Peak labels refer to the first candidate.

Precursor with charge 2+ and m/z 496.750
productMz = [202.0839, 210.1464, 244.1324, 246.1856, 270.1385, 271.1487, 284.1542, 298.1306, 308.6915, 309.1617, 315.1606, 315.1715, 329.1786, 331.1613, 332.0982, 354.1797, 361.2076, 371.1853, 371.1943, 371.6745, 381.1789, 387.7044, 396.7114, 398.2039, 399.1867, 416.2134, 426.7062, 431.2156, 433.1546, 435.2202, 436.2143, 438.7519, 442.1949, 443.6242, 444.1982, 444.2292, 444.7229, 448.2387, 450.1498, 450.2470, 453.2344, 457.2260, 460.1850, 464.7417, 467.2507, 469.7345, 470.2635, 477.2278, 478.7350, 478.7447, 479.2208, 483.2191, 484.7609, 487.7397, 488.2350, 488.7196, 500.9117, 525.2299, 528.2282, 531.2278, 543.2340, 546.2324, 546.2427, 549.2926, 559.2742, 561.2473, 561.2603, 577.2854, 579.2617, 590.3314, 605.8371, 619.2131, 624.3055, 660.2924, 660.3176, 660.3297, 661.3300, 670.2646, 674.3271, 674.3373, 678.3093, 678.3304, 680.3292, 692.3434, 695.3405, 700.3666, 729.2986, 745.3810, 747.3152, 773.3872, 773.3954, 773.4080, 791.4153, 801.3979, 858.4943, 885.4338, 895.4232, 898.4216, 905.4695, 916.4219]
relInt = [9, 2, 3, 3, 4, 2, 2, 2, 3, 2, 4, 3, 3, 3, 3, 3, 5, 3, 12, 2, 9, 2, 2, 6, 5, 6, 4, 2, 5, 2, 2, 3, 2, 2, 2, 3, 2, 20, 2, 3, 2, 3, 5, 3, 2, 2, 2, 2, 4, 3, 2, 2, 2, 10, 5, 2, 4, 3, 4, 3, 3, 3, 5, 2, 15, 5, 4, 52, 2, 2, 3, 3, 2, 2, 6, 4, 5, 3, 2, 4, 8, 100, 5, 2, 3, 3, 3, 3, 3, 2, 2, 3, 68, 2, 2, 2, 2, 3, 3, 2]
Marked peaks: 246.1856 [y2 +KV]; 361.2076 [y3 +D]; 448.2387 [y4 +S]; 577.2854 [y5 +E]; 678.3304 [y6 +T]; 791.4153 [y7 +L]; 905.4695 [y8 +N]; 453.2344 [y8^2+]; 202.0839 [b2 +SN]; 315.1715 [b3 +L]; 416.2134 [b4 +T]; 747.3152 [b7 +ESD]; 431.2156 [y4-NH3]; 559.2742 [y5-H2O]; 660.3176 [y6-H2O]; 331.1613 [y6-NH3^2+]; 773.4080 [y7-H2O]; 387.7044 [y7-NH3^2+]; 444.2292 [y8-H2O^2+]; 444.7229 [y8-NH3^2+]; 398.2039 [b4-H2O]; 399.1867 [b4-NH3]; 528.2282 [b5-NH3]; 729.2986 [b7-H2O]; 487.7397 [parent-H2O^2+]; 488.2350 [parent-NH3^2+]; 433.1546 [TESD internal]
Suggested sequence: SNLTESDKV (confidence 99%)
Modifications: none
Elemental formula: C40H69N11O18
Theoretical neutral mass: 991.4822 Da
Matched intensity: 61%
Bonds covered: 7 of 8
Source protein: Uncharacterized protein (NEF87_002842, A0ABY6HUM2)
Position in protein: 86-94
Order taken from the database: K8-V9

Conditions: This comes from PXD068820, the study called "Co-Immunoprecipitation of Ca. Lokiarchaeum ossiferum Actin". Source species: Candidatus Lokiarchaeum ossiferum. Sample conditions: material: formaldehyde-crosslinked cell lysate; treatment: anti-Lokiactin antibody pull-down; extract: immunoprecipitation, on-bead digest. Protease used: trypsin. Acquired on timsTOF HT.